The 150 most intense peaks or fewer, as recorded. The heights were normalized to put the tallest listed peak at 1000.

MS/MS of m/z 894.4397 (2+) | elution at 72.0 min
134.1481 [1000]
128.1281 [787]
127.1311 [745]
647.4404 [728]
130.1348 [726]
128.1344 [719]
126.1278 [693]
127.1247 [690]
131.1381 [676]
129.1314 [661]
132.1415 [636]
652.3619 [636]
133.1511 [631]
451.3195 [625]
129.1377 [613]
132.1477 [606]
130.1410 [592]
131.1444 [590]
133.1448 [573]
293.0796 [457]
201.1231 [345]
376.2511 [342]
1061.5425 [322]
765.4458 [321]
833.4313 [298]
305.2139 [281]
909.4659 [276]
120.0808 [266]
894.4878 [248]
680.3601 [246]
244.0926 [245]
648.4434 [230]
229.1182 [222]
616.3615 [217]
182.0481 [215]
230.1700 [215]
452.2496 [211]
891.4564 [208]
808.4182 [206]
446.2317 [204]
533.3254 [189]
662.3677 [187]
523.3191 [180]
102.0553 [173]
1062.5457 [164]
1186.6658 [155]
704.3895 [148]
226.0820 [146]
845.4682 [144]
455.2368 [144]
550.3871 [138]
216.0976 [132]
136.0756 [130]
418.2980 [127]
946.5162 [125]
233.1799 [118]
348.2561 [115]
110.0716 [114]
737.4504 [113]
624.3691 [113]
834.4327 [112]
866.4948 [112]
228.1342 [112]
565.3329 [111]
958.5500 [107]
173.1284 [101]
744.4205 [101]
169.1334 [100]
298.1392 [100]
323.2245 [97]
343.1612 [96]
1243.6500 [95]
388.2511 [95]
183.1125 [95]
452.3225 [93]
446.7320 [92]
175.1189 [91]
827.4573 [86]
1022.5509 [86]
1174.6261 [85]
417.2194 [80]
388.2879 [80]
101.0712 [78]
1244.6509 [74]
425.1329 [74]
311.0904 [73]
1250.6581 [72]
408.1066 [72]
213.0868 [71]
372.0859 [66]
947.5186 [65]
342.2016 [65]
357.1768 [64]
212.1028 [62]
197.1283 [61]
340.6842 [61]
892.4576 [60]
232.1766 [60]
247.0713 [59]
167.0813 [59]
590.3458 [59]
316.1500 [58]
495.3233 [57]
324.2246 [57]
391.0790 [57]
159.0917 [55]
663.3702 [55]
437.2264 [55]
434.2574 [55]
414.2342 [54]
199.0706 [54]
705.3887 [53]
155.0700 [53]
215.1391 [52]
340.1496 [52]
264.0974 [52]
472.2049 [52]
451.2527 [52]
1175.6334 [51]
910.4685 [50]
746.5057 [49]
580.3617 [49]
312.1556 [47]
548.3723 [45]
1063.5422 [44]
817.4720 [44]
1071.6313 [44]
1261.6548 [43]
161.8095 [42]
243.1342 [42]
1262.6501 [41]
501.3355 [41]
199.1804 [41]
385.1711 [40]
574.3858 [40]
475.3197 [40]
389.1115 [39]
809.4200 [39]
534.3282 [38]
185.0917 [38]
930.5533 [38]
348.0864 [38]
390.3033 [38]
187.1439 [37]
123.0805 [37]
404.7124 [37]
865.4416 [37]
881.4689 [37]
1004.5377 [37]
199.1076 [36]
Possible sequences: {"(tmtpro)-M(ox)LDQTLLDLNEM(diox)": "85%", "something unlisted": "15%"}
Elemental formula: C68[13C]7H127N15[15N]2O28S2 | Theoretical neutral mass: 1786.8653 Da | Error: -0.3 ppm | Backbone bonds with an ion: 10 of 11 | Protein: Isoform 2 of Tropomyosin alpha-3 chain (TPM3, P06753-2) | Protein positions: 237-248 | Species: Homo sapiens | Precursor neutral mass: 1786.865 Da
Assigned peaks: 182.05 y1, 311.09 y2, 425.13 y3, 452.25 b1, 565.33 b2, 680.36 b3, 808.42 b4, 909.47 b5, 1022.55 b6, 1250.66 b8, 293.08 y2-18, 408.11 y3-17, 501.34 b2-64, 616.36 b3-64, 744.42 b4-64, 845.47 b5-64, 891.46 b5-18, 958.55 b6-64, 1004.54 b6-18, 1071.63 b7-64, 1186.67 b8-64, 652.36 a3, 881.47 a5, 342.20 internal LLD, 343.16 internal DLN, 357.18 internal LDQ, 472.20 internal DLNE, 101.07 imm Q, 102.06 imm E, 305.21 whole tag, 126.13 reporter ion, 127.12 reporter ion, 127.13 reporter ion, 128.13 reporter ion, 128.13 reporter ion, 129.13 reporter ion, 129.14 reporter ion, 130.13 reporter ion, 130.14 reporter ion, 131.14 reporter ion, 131.14 reporter ion, 132.14 reporter ion, 132.15 reporter ion, 133.14 reporter ion, 133.15 reporter ion, 134.15 reporter ion, 809.42 b4 iso1, 892.46 b5-18 iso1, 910.47 b5 iso1

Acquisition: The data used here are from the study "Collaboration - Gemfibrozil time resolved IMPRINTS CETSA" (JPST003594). The material is from Homo sapiens. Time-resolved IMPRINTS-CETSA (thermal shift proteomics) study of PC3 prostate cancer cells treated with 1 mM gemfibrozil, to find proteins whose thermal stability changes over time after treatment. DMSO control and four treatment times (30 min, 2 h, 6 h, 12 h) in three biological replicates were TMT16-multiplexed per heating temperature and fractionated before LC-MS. The digest was prepared with trypsin. Recorded with HCD fragmentation (instrument: Q Exactive).